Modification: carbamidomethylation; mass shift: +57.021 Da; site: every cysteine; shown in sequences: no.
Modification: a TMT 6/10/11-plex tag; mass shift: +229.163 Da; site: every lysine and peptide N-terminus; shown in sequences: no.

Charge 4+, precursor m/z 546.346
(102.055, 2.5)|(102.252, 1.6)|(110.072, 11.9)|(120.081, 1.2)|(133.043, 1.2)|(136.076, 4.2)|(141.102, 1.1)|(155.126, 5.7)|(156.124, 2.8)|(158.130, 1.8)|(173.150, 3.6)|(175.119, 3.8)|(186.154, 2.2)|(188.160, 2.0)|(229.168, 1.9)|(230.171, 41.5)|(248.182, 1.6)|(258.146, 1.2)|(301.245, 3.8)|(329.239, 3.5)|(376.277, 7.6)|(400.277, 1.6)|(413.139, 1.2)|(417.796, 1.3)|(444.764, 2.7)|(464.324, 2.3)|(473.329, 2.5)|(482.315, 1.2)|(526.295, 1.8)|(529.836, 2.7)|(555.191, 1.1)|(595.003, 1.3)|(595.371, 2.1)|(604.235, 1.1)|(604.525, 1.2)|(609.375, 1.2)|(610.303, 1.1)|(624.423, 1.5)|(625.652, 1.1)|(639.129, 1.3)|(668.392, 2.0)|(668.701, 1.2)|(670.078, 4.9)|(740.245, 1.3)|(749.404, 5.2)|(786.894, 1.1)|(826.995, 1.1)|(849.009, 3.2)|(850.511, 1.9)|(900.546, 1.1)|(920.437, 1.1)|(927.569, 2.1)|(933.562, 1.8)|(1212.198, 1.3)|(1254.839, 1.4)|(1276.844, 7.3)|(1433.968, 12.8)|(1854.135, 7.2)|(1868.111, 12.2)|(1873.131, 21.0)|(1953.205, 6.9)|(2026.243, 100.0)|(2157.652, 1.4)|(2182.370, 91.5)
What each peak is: 102.055 -> imm. E; 136.076 -> imm. Y; 230.171 -> whole tag; 301.245 -> a1; 329.239 -> b1; 376.277 -> y1; 400.277 -> b2; 417.796 -> y3(2+); 482.315 -> y4(2+); 749.404 -> b5; 927.569 -> y10(2+); 1433.968 -> y6; 1854.135 -> y10; 2182.370 -> p
Rank 1: VAAYDKLEKTK
ID confidence: 0.90
Other possibilities: none in contention
Modifications: only the fixed ones
Molecular formula: C89[13C]16H176N18[15N]4O26
Matched intensity: 44%
Bonds covered: 6 of 10
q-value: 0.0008
Species: Homo sapiens
Measured neutral mass: 2181.355 Da
Residues the ladder does not order: A3-D5, K6-L7, K9-T10

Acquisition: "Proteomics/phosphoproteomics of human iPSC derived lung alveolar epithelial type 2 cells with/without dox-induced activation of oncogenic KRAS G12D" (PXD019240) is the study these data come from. Biological source: Homo sapiens. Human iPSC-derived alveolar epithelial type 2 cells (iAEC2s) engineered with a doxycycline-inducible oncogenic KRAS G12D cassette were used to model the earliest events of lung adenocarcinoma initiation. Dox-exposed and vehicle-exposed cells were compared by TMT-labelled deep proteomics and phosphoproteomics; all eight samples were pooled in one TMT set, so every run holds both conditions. Sample conditions: strain: iPSC line with NKX2-1 GFP and SFTPC tdTomato reporters; material: iPSC-derived alveolar epithelial type 2 cells; genotype: doxycycline-inducible KRAS G12D in AAVS1; extract: whole proteome; tmt mix: doxycycline vs vehicle. The digest was prepared with trypsin. For these measurements the instrument was Q Exactive HF-X. The peak lists were processed by MaxQuant, which moves fragments of known charge to their 1+ m/z.